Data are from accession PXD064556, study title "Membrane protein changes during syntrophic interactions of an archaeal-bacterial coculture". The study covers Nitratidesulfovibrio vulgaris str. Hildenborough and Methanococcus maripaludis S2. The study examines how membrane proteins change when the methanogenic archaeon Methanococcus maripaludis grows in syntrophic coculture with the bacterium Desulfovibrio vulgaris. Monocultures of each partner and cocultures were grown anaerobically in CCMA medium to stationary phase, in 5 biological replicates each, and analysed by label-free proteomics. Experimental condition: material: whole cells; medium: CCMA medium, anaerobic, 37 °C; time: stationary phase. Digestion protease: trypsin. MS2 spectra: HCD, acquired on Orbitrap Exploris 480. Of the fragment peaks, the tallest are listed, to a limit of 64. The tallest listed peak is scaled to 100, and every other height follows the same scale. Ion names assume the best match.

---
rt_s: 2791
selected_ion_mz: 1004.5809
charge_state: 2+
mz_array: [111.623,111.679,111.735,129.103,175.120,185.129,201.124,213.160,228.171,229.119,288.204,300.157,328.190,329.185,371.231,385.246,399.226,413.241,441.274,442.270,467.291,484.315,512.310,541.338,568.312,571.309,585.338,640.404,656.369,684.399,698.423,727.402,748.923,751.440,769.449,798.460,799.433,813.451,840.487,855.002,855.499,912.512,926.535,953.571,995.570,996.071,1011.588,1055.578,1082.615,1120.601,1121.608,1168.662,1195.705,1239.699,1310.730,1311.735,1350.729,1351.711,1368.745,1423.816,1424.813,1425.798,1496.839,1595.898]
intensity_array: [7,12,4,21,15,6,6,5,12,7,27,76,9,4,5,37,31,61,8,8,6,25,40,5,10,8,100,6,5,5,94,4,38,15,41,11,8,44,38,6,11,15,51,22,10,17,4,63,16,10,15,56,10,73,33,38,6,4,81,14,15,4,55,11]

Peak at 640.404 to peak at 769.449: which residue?
A residue mass of 129.043, that of glutamate (E), matches the observed gap of 129.045.

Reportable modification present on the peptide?
The answer is no.

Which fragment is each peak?
175.120 [y1 +R], 288.204 [y2 +L], 585.338 [y5 +PAE], 698.423 [y6 +I], 813.451 [y7 +D], 926.535 [y8 +L], 1055.578 [y9 +E], 1168.662 [y10 +L], 1239.699 [y11 +A], 1368.745 [y12 +E], 1496.839 [y13 +K], 748.923 [y13++], 1595.898 [y14 +V], 798.460 [y14++], 855.002 [y15++ +L], 912.512 [y16++ +D], 185.129 [b2 +LA], 300.157 [b3 +D], 413.241 [b4 +L], 512.310 [b5 +V], 640.404 [b6 +K], 769.449 [b7 +E], 840.487 [b8 +A], 953.571 [b9 +L], 1082.615 [b10 +E], 1195.705 [b11 +L], 1310.730 [b12 +D], 1423.816 [b13 +I], 568.312 [y5-NH3], 1350.729 [y12-H2O], 1351.711 [y12-NH3], 751.440 [b7-H2O], 385.246 [a4], 484.315 [a5], 995.570 [p-H2O++], 201.124 [int(DL-CO)], 213.160 [int(LV)], 228.171 [int(VK)], 229.119 [int(DL)], 328.190 [int(DLV)], 329.185 [int(KEA)], 399.226 [int(ADLV)], 442.270 [int(KEAL)], 855.499 [y15++ M+1], 996.071 [p-H2O++ M+1], 1311.735 [b12 M+1], 1424.813 [b13 M+1]

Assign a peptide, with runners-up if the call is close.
{"LADLVKEALELDIPAELR": 0.99}

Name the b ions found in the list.
b2, b3, b4, b5, b6, b7, b8, b9, b10, b11, b12 and b13.

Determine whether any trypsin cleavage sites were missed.
The chain stayed uncut after K6, which makes 1.

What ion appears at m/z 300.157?
mz=300.157; ion=b3; description=the first 3 residues (LAD), charge 1+